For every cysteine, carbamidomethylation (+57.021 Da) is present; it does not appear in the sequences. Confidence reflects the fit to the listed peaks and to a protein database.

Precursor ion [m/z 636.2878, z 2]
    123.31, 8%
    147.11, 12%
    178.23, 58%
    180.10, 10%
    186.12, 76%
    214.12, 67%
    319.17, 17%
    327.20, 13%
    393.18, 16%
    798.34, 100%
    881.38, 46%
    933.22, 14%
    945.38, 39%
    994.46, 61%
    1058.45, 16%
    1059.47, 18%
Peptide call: NVIM[Oxidation]YSNDSGR
Probability: 0.90
Not ruled out: nothing close
Mods: oxidation on M4
Formula: C51H82N16O20S
Precursor error: -0.1 ppm
Matched intensity: 76%
Bond coverage: 4 of 10
Taxon: Trichoplusia ni
Fragment matches: 319.17: y3; 798.34: y7; 945.38: y8; 1058.45: y9; 214.12: b2; 327.20: b3; 881.38: y8-CH4SO; 994.46: y9-CH4SO; 186.12: a2

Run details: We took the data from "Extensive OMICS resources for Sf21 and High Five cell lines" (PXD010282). Species in the dataset: Spodoptera frugiperda and Trichoplusia ni. The sample: strain: High Five; material: cells; extract: tryptic peptides, high pH reversed-phase prefractionated; method: MaxQuant Andromeda peak list, HCD FTMS. Cleavage enzyme: trypsin. The software merged each recognised isotope cluster into one peak at charge 1.